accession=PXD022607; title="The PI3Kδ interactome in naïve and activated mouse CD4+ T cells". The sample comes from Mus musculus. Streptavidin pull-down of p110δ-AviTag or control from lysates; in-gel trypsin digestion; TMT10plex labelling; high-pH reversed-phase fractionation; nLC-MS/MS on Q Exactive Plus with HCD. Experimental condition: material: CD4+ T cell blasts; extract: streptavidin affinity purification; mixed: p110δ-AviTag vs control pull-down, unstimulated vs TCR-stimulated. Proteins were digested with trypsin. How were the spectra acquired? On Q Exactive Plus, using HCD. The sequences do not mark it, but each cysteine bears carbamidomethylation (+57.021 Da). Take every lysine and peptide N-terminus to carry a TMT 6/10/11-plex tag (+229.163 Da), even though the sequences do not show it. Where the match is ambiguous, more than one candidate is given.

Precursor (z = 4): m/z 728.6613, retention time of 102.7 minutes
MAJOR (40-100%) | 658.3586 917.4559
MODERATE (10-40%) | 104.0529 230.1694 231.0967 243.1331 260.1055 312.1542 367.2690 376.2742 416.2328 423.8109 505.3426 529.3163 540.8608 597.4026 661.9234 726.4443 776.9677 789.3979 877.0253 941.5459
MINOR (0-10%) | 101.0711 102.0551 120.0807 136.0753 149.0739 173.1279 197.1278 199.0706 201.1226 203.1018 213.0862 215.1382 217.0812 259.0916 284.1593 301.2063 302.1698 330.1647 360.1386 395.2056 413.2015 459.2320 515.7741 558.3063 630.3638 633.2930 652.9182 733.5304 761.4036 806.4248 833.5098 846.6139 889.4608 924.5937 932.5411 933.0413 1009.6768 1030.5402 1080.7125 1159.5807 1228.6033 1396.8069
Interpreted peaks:
- 101.0711: imm(Q)
- 102.0551: imm(E)
- 104.0529: imm(M)
- 136.0753: imm(Y)
- 173.1279: int. SL-CO
- 197.1278: int. LT-H2O
- 199.0706: int. ES-H2O
- 201.1226: int. SL
- 203.1018: int. TE-CO
- 213.0862: int. TE-H2O
- 215.1382: int. LT
- 217.0812: int. ES
- 230.1694: tag ion
- 231.0967: int. TE
- 243.1331: int. LE
- 259.0916: int. EE
- 260.1055: int. MQ
- 284.1593: int. SLT-H2O
- 301.2063: b1
- 302.1698: int. SLT
- 312.1542: int. IES-H2O
- 330.1647: int. IES
- 360.1386: int. TEE
- 367.2690: y2^2
- 376.2742: y1
- 416.2328: b2
- 423.8109: y3^2
- 505.3426: y4^2
- 529.3163: b3
- 540.8608: y5^2
- 597.4026: y6^2
- 630.3638: a4
- 652.9182: y7-H2O^2
- 658.3586: b4
- 661.9234: y7^2
- 726.4443: y8^2
- 733.5304: y2
- 761.4036: a5
- 776.9677: y9^2
- 789.3979: b5
- 833.5098: y10^2
- 846.6139: y3
- 877.0253: y11^2
- 889.4608: a6
- 917.4559: b6
- 932.5411: y12-H2O^2
- 933.0413: y12-NH3^2
- 941.5459: y12^2
- 1009.6768: y4
- 1030.5402: b7
- 1080.7125: y5
- 1159.5807: b8
- 1228.6033: b9-H2O
Candidate: ADLEMQIESLTEELAYLKK
P(correct): 0.99
Modifications: only the fixed ones; Formula: C122[13C]12H222N25[15N]3O40S; Error: -2.5 ppm; Matched intensity: 93%; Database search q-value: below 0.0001; Source protein: Keratin, type I cytoskeletal 10 (KRT10, P13645); Residues: 267-285; Taxon: Homo sapiens; Measured neutral mass: 2910.616 Da